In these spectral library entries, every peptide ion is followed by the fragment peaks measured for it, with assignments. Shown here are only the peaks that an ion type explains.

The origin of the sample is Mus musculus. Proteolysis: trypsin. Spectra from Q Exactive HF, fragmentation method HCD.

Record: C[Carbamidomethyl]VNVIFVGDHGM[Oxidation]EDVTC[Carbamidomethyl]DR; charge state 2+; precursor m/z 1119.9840
<pre>
m=175.119 h=260 (y1)
m=214.119 h=80 (internal VN)
m=232.111 h=198 (a2)
m=260.106 h=199 (b2)
m=327.202 h=143 (internal NVI)
m=374.149 h=714 (b3)
m=445.221 h=194 (a4)
m=473.218 h=819 (b4)
m=551.225 h=204 (y4)
m=558.309 h=125 (a5)
m=586.301 h=285 (b5)
m=650.292 h=359 (y5)
m=733.370 h=111 (b6)
m=765.324 h=93 (y6)
m=827.340 h=91 (y14²⁺)
m=883.878 h=181 (y15²⁺)
m=990.437 h=82 (y17²⁺)
m=1034.422 h=80 (y9-CH4SO)
m=1087.984 h=999 (prec-CH4SO²⁺)
m=1098.415 h=185 (y9)
m=1111.474 h=309 (prec-NH3²⁺)
m=1141.546 h=88 (b10)
m=1171.482 h=259 (y10-CH4SO)
m=1235.479 h=357 (y10)
m=1286.503 h=129 (y11-CH4SO)
m=1343.531 h=471 (y12-CH4SO)
m=1407.526 h=550 (y12)
m=1442.590 h=220 (y13-CH4SO)
m=1506.593 h=256 (y13)
m=1589.671 h=460 (b14)
m=1653.674 h=352 (y14)
m=1702.744 h=205 (y15-CH4SO)
m=1766.746 h=104 (y15)
m=1767.746 h=160 (y15 iso1)
</pre>
Reliability: firm, 99%

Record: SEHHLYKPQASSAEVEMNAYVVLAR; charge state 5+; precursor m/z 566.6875
<pre>
m=175.119 h=238 (y1)
m=246.156 h=171 (y2)
m=359.240 h=437 (y3)
m=458.309 h=999 (y4)
m=557.378 h=868 (y5)
m=674.327 h=255 (b12-H2O²⁺)
m=718.850 h=346 (b13²⁺)
m=720.441 h=640 (y6)
m=767.348 h=187 (b6)
m=783.372 h=880 (b14²⁺)
m=791.480 h=220 (y7)
m=832.906 h=383 (b15²⁺)
m=897.427 h=658 (b16²⁺)
</pre>
Reliability: firm, 99%